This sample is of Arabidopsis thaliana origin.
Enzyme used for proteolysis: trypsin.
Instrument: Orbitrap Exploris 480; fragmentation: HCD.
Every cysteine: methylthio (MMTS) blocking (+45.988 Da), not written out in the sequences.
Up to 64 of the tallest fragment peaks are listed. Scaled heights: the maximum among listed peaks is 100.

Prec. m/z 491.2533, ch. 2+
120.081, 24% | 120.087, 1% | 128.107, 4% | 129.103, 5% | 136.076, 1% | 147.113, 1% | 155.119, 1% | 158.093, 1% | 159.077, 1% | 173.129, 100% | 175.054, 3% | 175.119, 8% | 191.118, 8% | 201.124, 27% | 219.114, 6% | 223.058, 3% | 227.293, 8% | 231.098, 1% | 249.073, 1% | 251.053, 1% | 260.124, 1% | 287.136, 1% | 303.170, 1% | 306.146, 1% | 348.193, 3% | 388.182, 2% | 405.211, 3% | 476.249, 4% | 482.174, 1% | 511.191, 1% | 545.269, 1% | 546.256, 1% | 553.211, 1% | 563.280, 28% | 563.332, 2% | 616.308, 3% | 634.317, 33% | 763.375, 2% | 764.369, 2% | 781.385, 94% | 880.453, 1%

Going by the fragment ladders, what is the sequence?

Converting the precursor at m/z 491.2533 (2+) to neutral mass gives 980.492 Da.

y-ion ladder, read starting at the C-terminus, from H2O plus a proton (19.018):
y1 175.119: +156.101 = R
y3 405.211: +230.092 = a gap consistent with E + T, or M + V
y4 476.249: +71.038 = A
y5 563.280: +87.031 = S
y6 634.317: +71.037 = A
y7 781.385: +147.068 = F
y8 880.453: +99.068 = V
MH+ exceeds the last y ion by 101.05, corresponding to T

Take a proton (1.007) as the start and read the b series from the N-terminus:
b2 201.124: +200.117 = a gap consistent with L/I + S, or T + V
b3 348.193: +147.069 = F

Reading, N- to C-terminus: TVFASA[gap 230.092]R (unresolved stretches are given as masses).

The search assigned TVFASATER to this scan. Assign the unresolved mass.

230.092 Da is TE, whose residues add up to 230.090.
Its calculated mass is 980.493 Da, and the precursor gives 980.492.

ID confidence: 99%
Ion assignments: y1 (175.119) | y3 (405.211) | y4 (476.249) | y5 (563.280) | y6 (634.317) | y7 (781.385) | y8 (880.453) | b2 (201.124) | b3 (348.193) | y1-NH3 (158.093) | y2-NH3 (287.136) | y3-NH3 (388.182) | y5-H2O (545.269) | y5-NH3 (546.256) | y6-H2O (616.308) | y7-H2O (763.375) | a2 (173.129) | internal-AS (159.077) | internal-FA-CO (191.118) | internal-FA (219.114) | internal-TE (231.098) | internal-SAT (260.124) | internal-FAS (306.146) | F immonium (120.081)